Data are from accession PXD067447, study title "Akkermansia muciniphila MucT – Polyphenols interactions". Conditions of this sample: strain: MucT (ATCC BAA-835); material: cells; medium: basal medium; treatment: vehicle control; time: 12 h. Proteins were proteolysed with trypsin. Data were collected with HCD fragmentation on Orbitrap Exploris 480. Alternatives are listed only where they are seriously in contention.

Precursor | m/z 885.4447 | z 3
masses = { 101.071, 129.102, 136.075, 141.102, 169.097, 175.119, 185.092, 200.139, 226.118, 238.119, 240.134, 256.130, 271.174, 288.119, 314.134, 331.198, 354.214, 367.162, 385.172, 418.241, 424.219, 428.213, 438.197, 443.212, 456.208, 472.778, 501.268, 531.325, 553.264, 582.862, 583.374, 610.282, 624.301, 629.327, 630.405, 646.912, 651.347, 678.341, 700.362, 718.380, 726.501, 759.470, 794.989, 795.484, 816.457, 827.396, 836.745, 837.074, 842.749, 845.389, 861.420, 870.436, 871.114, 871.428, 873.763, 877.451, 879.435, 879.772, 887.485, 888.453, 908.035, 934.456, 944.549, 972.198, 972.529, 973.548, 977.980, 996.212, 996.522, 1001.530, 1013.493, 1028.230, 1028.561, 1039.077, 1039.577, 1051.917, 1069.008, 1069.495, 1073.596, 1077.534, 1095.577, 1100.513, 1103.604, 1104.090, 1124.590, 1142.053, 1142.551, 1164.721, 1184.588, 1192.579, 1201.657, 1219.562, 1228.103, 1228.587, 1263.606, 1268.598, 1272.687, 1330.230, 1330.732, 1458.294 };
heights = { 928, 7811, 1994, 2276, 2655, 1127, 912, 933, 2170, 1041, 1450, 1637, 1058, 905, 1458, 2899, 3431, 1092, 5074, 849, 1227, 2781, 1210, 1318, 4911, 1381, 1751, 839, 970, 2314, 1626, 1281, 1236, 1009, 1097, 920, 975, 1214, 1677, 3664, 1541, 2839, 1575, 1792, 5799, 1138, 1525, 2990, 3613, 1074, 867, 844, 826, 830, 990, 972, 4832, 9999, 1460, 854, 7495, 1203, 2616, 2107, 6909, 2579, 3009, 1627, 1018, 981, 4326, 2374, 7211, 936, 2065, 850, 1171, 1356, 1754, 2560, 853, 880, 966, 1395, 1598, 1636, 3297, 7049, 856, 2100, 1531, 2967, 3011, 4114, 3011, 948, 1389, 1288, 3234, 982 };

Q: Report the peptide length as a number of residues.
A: 24 residues.

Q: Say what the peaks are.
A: 418.24: y3 +RDK, 531.33: y4 +I, 630.41: y5 +V, 816.46: y7 +GE, 944.55: y8 +K, 472.78: y8^2, 1073.60: y9 +E, 1201.66: y10 +Q, 1272.69: y11 +A, 718.38: y12^2 +Y, 827.40: y14^2 +CD, 934.46: y16^2 +TI, 977.98: y17^2 +S, 1013.49: y18^2 +A, 1077.53: y19^2 +Q, 1142.05: y20^2 +E, 1192.58: y21^2 +T, 1228.10: y22^2 +A, 1263.61: y23^2 +A, 842.75: y23^3, 200.14: b2 +KA, 271.17: b3 +A, 501.27: b5 +TE, 629.33: b6 +Q, 700.36: b7 +A, 888.45: b9 +ST, 1001.53: b10 +I, 1219.56: b12 +CD, 610.28: b12^2, 129.10: y1-H2O, 1069.01: y19-NH3^2, 354.21: b4-H2O, 870.44: b9-H2O, 871.43: b9-NH3, 879.44: p-H2O^3, 879.77: p-NH3^3, 101.07: imm. Q, 136.08: imm. Y, 1142.55: y20^2+i

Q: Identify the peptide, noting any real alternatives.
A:
1. KAATEQASTICDYAQEKGEVIRDK [near certain]